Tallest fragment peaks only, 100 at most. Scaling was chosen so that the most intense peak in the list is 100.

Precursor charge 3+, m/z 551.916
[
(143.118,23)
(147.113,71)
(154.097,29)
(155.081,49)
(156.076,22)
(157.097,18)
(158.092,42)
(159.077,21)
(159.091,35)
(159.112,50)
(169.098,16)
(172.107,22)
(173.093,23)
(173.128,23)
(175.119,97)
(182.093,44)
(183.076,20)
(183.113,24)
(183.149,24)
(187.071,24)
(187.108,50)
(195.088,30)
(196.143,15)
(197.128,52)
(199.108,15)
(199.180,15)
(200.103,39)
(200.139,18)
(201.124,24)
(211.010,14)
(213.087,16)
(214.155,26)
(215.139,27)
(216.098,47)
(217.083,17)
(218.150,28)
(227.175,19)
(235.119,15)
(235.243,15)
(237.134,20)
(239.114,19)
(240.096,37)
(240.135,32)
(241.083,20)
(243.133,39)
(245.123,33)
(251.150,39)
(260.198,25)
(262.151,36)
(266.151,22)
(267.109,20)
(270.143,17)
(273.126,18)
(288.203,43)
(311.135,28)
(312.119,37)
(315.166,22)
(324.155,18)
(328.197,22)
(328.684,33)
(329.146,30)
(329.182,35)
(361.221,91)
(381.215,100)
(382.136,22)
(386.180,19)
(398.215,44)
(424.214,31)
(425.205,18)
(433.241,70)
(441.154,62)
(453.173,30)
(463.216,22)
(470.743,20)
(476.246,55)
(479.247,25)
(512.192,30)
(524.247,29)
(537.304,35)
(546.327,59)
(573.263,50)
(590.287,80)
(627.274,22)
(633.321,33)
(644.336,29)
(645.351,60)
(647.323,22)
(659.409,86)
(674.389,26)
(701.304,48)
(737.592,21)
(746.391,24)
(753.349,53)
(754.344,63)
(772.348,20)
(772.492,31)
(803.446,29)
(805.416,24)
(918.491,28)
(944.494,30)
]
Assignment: FIHGMDAEYNDVSR
Conf.: 0.99
Modified residues: none | Intensity explained: 25% | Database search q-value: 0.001 | From protein: Pyruvate decarboxylase (MMYC01_204963, A0A175W4F2) | Measured neutral mass: 1652.726 Da
Annotation:
175.119,y1
361.221,y3
590.287,y5
754.344,b7-H2O
441.154,int(HGMD)
476.246,y4
753.349,y6
573.263,y5-NH3
701.304,b6
398.215,b3
158.092,y1-NH3
262.151,y2
245.123,y2-NH3
329.146,int(NDV)
172.107,y3-H2O 2+
772.348,b7

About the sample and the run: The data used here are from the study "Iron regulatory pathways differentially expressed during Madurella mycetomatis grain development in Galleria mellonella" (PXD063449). The sample was prepared from Madurella mycetomatis. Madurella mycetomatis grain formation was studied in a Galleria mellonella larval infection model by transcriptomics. Sample details: strain: MM55; material: mycelia; treatment: iron limitation; time: 7 days; medium: iron-deplete yeast nitrogen base with glucose and glutamine, pH 6.5; extract: SDS lysate, FASP tryptic digest. The digest was prepared with trypsin. Measured on Q Exactive (HCD).